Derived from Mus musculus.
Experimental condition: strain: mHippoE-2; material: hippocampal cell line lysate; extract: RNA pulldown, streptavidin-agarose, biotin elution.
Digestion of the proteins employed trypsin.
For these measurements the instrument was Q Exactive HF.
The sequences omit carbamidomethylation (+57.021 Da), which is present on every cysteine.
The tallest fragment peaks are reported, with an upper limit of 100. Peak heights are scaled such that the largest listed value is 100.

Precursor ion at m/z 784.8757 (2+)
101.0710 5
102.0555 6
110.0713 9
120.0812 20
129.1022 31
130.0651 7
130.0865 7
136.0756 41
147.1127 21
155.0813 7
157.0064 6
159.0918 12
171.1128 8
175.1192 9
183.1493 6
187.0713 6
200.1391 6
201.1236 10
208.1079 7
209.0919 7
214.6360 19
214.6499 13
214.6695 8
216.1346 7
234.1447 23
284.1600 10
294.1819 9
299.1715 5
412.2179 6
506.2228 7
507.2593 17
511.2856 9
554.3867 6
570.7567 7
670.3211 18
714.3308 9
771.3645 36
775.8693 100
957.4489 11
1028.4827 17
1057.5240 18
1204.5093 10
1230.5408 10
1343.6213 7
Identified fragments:
101.07  a1
129.10  y1-H2O
130.09  y1-NH3
136.08  imm Y
147.11  y1
159.09  imm W
187.07  int DA
201.12  int LS
208.11  b2-H2O
209.09  b2-NH3
216.13  y2-H2O
234.14  y2
507.26  y4
670.32  y5
771.36  y6
775.87  p-H2O^2
957.45  y7
1028.48  y8
1204.51  b10-H2O
1230.54  y10
1343.62  y11
Suggested sequence: QPLSDAWTYCISK
ID confidence: 99%
Mods: only the fixed ones | Chemical formula: C70H105N17O22S | Calculated monoisotopic mass: 1567.7341 Da | Error: +1.8 ppm | Backbone bonds with an ion: 9 of 12 | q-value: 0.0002 | Protein match: Kelch domain-containing protein 2 (Klhdc2, Q4G5Y1) | Location: 292-304 | Stretches of unproven order: Q1-P2, S4-D5, C10-I11